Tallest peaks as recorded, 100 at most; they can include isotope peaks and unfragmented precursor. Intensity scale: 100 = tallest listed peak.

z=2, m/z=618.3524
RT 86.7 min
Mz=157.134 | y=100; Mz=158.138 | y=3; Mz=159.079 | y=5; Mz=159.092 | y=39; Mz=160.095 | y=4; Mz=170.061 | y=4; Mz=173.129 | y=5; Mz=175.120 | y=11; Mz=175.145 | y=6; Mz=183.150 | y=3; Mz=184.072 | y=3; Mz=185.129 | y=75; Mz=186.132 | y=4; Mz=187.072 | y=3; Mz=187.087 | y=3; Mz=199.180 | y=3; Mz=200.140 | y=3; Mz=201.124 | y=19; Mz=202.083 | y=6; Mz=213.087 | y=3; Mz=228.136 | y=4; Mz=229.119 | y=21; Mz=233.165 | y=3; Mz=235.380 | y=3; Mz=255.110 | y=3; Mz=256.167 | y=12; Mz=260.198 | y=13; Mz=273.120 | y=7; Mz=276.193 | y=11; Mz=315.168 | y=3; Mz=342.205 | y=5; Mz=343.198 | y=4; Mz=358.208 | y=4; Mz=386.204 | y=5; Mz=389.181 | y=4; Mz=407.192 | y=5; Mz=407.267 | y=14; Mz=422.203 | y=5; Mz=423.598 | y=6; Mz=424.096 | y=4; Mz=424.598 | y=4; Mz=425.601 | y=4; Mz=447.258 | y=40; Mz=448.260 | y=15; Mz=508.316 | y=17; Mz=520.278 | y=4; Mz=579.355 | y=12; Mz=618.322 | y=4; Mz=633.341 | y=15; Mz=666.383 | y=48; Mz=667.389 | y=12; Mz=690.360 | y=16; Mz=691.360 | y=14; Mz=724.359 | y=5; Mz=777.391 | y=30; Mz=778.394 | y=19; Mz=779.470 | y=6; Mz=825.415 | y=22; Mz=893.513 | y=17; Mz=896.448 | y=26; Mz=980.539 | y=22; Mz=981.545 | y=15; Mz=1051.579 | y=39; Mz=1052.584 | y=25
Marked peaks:
157.134 a2
158.138 a2 13C
159.079 internal AS
173.129 internal IS-28
184.072 internal SN-18
185.129 b2
186.132 b2 13C
200.140 internal NI-28
201.124 internal IS
202.083 internal SN
228.136 internal NI
255.110 internal ASN-18
256.167 b3
260.198 y2
273.120 internal ASN
315.168 internal SNI
343.198 b4
386.204 internal LASN
407.192 internal SATF
407.267 y3
447.258 y8(2+)
508.316 y4
579.355 y5
666.383 y6
667.389 y6 13C
779.470 y7
893.513 y8
980.539 y9
981.545 y9 13C
1051.579 y10
1052.584 y10 13C
Best candidate: ALASNISATFLK 0.99
Modifications: none | Elemental formula: C56H94N14O17 | Monoisotopic mass: 1234.6921 Da | Matched intensity: 63% | Bond coverage: 9 of 11

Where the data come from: Conditions of this sample: organism: Thalassiosira pseudonana; strain: CCMP1335; material: whole cells; treatment: cobalt added (no zinc); time: log phase; medium: EDTA-buffered trace metal seawater medium. The peptides result from digestion with trypsin. The measurements were made on Q Exactive.